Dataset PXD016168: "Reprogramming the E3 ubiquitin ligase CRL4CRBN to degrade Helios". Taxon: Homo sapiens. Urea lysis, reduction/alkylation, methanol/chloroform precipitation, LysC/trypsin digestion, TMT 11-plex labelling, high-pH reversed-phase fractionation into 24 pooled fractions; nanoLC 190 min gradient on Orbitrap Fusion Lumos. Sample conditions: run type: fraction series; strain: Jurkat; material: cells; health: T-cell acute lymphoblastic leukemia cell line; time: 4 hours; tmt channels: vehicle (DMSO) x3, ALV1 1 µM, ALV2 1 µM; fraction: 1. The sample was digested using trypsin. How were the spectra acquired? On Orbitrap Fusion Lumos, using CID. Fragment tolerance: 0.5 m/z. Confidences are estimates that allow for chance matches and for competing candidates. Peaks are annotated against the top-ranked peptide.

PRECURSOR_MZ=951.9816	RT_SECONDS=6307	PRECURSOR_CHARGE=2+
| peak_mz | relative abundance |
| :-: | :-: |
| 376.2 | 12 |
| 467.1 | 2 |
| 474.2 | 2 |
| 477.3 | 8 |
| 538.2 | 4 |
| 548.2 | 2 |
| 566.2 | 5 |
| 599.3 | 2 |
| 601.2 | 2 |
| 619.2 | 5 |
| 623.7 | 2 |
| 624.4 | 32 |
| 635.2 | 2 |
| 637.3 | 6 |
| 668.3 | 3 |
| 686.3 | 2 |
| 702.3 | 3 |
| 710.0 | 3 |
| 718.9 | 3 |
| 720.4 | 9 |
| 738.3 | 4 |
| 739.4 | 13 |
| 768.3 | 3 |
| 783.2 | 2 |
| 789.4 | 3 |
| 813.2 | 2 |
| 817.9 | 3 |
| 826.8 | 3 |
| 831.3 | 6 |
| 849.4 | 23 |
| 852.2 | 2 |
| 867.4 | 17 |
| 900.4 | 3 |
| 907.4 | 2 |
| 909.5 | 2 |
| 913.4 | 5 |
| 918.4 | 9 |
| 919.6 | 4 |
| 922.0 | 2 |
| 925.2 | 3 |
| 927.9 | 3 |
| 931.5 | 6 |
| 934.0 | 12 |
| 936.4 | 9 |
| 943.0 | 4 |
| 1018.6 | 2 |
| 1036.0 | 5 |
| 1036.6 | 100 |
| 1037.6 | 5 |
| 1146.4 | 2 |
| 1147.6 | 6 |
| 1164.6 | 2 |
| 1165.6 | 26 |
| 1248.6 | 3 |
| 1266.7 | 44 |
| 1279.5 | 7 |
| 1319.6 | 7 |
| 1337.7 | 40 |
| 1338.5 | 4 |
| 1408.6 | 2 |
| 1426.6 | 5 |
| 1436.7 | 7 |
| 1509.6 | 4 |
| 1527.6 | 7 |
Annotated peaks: y1+ +K[TMT6plex] (376.2), y2+ +T (477.3), y3+ +F (624.4), y4+ +D (739.4), y7+ +SPL (1036.6), y8+ +E (1165.6), y9+ +T (1266.7), y10+ +A (1337.7), y11+ +V (1436.7), y11++ (718.9), b4+ (467.1), b5+ +V (566.2), b6+ +A (637.3), b7+ +T (738.3), b8+ +E (867.4), b11+ +SPL (1164.6), b12+ +D (1279.5), b13+ +F (1426.6), b14+ +T (1527.6), y6-H2O+ (931.5), y7-H2O+ (1018.6), y8-H2O+ (1147.6), y9-H2O+ (1248.6), y10-H2O+ (1319.6), b5-H2O+ (548.2), b6-H2O+ (619.2), b7-H2O+ (720.4), b8-H2O+ (849.4), b9-H2O+ (936.4), b13-H2O+ (1408.6), b14-H2O+ (1509.6), a5+ (538.2), prec-H2O++ (943.0), y7+ M+1 (1037.6), y10+ M+1 (1338.5)
Hits:
  YSSEVATESPLDFTK[TMT6plex] | 99%
Molecular formula: C82[13C]4H132N17[15N]O30
Calculated monoisotopic mass: 1901.9461 Da
Precursor error: +1.3 ppm
Matched intensity: 82%
Bond coverage: 9 of 14
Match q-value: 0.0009
Source protein: Nucleolar complex protein 3 homolog (NOC3L, Q8WTT2)
Protein positions: 779-793
Order not shown by the fragments: Y1-E4, S9-L11